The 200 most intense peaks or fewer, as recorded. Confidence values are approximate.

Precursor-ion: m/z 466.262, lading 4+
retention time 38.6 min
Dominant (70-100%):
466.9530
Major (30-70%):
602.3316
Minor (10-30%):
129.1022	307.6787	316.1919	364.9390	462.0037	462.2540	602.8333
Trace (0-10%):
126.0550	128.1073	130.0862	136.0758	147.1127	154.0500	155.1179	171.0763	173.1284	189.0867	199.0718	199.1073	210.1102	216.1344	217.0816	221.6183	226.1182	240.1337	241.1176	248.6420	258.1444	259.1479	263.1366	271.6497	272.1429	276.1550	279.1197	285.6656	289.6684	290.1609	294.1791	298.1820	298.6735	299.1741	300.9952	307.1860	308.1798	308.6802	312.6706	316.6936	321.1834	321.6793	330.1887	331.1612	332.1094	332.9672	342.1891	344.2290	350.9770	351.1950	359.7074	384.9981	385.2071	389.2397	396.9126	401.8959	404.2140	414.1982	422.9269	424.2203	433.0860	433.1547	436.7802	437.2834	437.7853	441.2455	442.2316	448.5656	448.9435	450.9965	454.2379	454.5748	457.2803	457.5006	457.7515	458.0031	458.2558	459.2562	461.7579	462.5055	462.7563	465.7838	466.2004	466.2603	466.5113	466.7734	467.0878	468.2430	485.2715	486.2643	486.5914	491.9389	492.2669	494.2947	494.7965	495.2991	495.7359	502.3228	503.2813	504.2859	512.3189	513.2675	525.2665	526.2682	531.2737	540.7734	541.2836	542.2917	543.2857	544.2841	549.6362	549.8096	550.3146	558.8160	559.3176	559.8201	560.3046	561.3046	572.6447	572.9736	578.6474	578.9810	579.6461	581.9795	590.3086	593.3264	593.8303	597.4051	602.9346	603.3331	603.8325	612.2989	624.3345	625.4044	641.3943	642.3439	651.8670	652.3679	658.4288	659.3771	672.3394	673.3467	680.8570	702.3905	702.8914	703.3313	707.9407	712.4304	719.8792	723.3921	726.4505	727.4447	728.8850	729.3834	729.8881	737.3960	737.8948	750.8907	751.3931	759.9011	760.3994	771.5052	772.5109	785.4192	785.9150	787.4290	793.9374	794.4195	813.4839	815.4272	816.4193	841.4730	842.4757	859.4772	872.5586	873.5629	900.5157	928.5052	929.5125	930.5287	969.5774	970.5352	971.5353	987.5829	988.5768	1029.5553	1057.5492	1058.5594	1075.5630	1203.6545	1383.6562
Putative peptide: KSKDTVSEDTIRLIEK
Confidence: secure
Alternatives: none
Explained intensity: 51% | Source protein: Ribosome-recycling factor, mitochondrial (MRRF, Q96E11)
Peak identities:
129.1022: y1-H2O
130.0862: y1-NH3
147.1127: y1
189.0867: int. DT-CO
199.0718: int. DT-H2O
199.1073: b2-NH3
216.1344: b2
217.0816: int. DT
221.6183: b4-NH3++
258.1444: y2-H2O
259.1479: y2-H2O M+1
271.6497: b5-H2O++
272.1429: b5-NH3++
276.1550: y2
321.1834: b6-H2O++
321.6793: b6-NH3++
330.1887: b6++
331.1612: int. SKD
332.1094: int. SED
344.2290: b3
389.2397: y3
401.8959: y10+++
433.1547: int. SEDT
436.7802: y7++
437.2834: y7++ M+1
437.7853: y7++ M+2
441.2455: b4-H2O
442.2316: b4-NH3
454.2379: b12+++
454.5748: b12+++ M+1
459.2562: b4
461.7579: parent-H2O++++
462.0037: parent-NH3++++
462.2540: parent-NH3++++ M+1
462.5055: parent-NH3++++ M+2
462.7563: parent-NH3++++ M+3
466.2603: parent++++
466.5113: parent++++ M+1
486.2643: int. DTIR
491.9389: b13+++
494.2947: y8++
494.7965: y8++ M+1
495.2991: y8++ M+2
495.7359: b9++
502.3228: y4
512.3189: int. RLIE
542.2917: b5-H2O
549.6362: y14+++
549.8096: y9-H2O++
550.3146: y9-H2O++ M+1
558.8160: y9++
559.3176: y9++ M+1
559.8201: y9++ M+2
560.3046: b5
561.3046: b5 M+1
572.6447: b15+++
572.9736: b15+++ M+1
578.6474: y15+++
578.9810: y15+++ M+1
593.3264: y10-H2O++
593.8303: y10-H2O++ M+1
602.3316: y10++
602.8333: y10++ M+1
603.3331: y10++ M+2
603.8325: y10++ M+3
641.3943: y5-NH3
642.3439: b6-NH3
651.8670: y11++
652.3679: y11++ M+1
658.4288: y5
659.3771: b6
672.3394: b12-NH3++
680.8570: b12++
702.3905: y12++
702.8914: y12++ M+1
728.8850: b13-NH3++
729.3834: b7-NH3
737.3960: b13++
737.8948: b13++ M+1
750.8907: y13-H2O++
751.3931: y13-H2O++ M+1
759.9011: y13++
760.3994: y13++ M+1
771.5052: y6
772.5109: y6 M+1
785.4192: b14-NH3++
785.9150: b14-NH3++ M+1
793.9374: b14++
872.5586: y7
873.5629: y7 M+1
969.5774: y8-H2O
987.5829: y8
1203.6545: y10

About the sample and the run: The sample was taken from Homo sapiens. The proteins underwent trypsin digestion. Fragmentation mode: HCD.